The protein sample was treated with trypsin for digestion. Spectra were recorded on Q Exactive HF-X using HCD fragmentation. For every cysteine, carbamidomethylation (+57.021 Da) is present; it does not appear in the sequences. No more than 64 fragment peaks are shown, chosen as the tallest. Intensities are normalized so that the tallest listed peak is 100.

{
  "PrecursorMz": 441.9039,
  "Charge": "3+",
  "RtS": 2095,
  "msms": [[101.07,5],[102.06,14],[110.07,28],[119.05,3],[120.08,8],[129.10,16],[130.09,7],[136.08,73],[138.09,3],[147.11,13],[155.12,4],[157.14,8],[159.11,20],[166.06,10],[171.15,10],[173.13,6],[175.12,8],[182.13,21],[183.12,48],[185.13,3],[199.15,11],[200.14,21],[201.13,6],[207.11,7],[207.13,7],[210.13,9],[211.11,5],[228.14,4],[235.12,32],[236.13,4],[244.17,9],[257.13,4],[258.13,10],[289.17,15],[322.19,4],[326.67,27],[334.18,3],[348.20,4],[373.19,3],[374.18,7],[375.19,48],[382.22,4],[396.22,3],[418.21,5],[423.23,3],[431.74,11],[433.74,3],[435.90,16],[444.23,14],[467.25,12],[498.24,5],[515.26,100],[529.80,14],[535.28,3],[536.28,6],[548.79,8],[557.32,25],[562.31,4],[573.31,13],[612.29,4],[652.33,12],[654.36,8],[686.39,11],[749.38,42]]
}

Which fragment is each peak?
y1 +R 175.12, y2 +N 289.17, y3 +E 418.21, y4 +P 515.26, y4 2+ 258.13, y5 +H 652.33, y5 2+ 326.67, y6 +P 749.38, y6 2+ 375.19, y7 2+ +L 431.74, y8 2+ +A 467.25, y9 2+ +Y 548.79, b2 +QV 228.14, y4-NH3 498.24, b2-H2O 210.13, b2-NH3 211.11, b3-H2O 373.19, b3-NH3 374.18, b4-H2O 444.23, b5-H2O 557.32, b7-H2O 2+ 396.22, a1 101.07, a2 200.14, precursor-H2O 3+ 435.90, internal AL-CO 157.14, internal AL 185.13, internal PH-CO 207.13, internal PH 235.12, internal VYA 334.18, imm(E) 102.06, imm(H) 110.07, imm(Y) 136.08

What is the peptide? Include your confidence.
QVYALPHPENR
Reliability: secure
Next best: none found

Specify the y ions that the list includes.
y1, y2, y3, y4, y5, y6, y7, y8 and y9.

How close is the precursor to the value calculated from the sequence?
Against the calculated m/z of 441.8983, the error is +12.6 ppm.

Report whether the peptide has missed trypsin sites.
Zero.

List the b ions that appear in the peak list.
b2.